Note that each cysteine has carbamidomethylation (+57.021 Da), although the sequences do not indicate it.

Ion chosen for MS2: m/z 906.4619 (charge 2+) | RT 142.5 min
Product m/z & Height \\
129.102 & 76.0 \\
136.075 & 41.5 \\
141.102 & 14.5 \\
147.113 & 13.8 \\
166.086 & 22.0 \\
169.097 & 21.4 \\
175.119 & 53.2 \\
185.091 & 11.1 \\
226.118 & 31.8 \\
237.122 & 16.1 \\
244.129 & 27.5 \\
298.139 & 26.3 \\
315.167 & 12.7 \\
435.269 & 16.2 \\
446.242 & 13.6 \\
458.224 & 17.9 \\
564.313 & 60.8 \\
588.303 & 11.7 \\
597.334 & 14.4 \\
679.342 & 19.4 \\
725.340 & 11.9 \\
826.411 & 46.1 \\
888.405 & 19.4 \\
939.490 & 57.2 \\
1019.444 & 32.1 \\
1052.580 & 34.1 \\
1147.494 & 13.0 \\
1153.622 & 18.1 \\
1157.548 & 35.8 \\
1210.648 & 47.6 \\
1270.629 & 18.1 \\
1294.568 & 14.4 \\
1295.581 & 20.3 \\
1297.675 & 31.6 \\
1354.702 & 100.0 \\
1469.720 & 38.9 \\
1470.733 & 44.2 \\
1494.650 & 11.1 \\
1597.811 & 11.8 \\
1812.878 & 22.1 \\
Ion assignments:
m/z 175.12: y1 +R
m/z 435.27: y3 +FL
m/z 564.31: y4 +E
m/z 679.34: y5 +D
m/z 826.41: y6 +F
m/z 939.49: y7 +I
m/z 1052.58: y8 +I
m/z 1153.62: y9 +T
m/z 1210.65: y10 +G
m/z 1297.68: y11 +S
m/z 1354.70: y12 +G
m/z 1469.72: y13 +D
m/z 1597.81: y14 +K
m/z 458.22: b4
m/z 244.13: DK internal
m/z 1470.73: y13 isotope
ID: VDKDGSGTIIFDEFLR, 0.99
Formula: C81H126N20O27; Theoretical neutral mass: 1810.9101 Da; Intensity explained: 54%; Bond coverage: 13 of 15; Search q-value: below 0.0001; Order not shown by the fragments: V1-D2, F14-L15

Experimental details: organism=Schistosoma mansoni. Proteins were subjected to digestion with trypsin.